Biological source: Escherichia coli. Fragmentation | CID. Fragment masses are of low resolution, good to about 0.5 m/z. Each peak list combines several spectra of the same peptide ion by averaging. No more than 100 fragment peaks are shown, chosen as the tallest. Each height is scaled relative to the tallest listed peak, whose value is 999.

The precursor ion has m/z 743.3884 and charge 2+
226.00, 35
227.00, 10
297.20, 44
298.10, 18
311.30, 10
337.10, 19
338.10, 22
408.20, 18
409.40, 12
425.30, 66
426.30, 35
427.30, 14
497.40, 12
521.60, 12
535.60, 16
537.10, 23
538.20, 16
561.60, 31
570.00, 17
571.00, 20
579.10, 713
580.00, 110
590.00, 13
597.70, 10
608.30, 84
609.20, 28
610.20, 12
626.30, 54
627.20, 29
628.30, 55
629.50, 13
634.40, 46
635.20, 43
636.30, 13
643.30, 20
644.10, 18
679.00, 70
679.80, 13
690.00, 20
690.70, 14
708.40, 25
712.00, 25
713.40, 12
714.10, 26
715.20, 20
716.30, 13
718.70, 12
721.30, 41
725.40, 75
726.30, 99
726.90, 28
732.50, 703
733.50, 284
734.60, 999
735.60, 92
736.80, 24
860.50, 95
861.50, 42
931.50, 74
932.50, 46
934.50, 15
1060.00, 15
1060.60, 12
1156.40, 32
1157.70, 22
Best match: EAEPQAKPPTVYR [99%]
Modified residues: none | Calculated monoisotopic mass: 1484.7623 Da | Matched intensity: 69% | Bonds covered: 6 of 12 | Taxon: Escherichia coli | Order not shown by the fragments: P4-A6, P8-V11, Y12-R13
Fragment ions: 338.10 y2; 537.10 b5-H2O; 579.10 y10^2; 608.30 b6-H2O; 626.30 b6; 627.20 b6 iso1; 643.30 y11^2; 679.00 y12^2; 726.30 a7; 732.50 y6; 733.50 y6 iso1; 734.60 parent-H2O^2; 860.50 y7; 861.50 y7 iso1